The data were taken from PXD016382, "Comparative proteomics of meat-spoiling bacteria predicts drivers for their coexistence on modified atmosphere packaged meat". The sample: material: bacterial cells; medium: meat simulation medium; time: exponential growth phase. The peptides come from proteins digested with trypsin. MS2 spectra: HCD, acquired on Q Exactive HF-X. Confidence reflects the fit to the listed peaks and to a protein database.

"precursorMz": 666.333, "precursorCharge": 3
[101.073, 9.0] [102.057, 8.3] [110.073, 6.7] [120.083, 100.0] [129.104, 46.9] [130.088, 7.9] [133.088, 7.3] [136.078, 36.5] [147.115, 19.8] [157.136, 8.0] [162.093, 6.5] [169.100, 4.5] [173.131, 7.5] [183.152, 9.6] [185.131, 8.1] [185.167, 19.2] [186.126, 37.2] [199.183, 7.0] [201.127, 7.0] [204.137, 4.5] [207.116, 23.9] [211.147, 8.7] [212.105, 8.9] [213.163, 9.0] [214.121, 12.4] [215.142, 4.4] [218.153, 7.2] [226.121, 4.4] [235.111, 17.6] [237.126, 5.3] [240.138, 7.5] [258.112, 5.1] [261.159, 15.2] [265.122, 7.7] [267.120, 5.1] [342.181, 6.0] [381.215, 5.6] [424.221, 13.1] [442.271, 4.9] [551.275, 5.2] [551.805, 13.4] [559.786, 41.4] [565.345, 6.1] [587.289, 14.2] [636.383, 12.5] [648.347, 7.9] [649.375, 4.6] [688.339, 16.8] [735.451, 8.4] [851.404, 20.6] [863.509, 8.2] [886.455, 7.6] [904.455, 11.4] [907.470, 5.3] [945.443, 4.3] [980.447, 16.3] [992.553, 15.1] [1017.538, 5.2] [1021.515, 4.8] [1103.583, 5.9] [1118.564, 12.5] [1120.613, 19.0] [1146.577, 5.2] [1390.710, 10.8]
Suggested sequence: FSDEKPLSIEYTYYNK [99%]
Share of listed intensity explained: 53% | Bond coverage: 10 of 15 | Measured neutral mass: 1995.977 Da | Order taken from the database: F1-S2, D3-K5, P6-S8
Ion assignments: Imm-E (102.057), Imm-F (120.083), y(1)-H2O (129.104), y(1)-NH3 (130.088), Imm-Y (136.078), y(1) (147.115), int LS-CO (173.131), int PL-CO (183.152), int LS (201.127), a(2) (207.116), int PL (211.147), b(2) (235.111), int YT-CO (237.126), y(2) (261.159), int YT (265.122), y(3) (424.221), y(4) (587.289), y(5) (688.339), y(6) (851.404), b(8) (904.455), y(7) (980.447), b(9) (1017.538), b(10) (1146.577), y(11) (1390.710)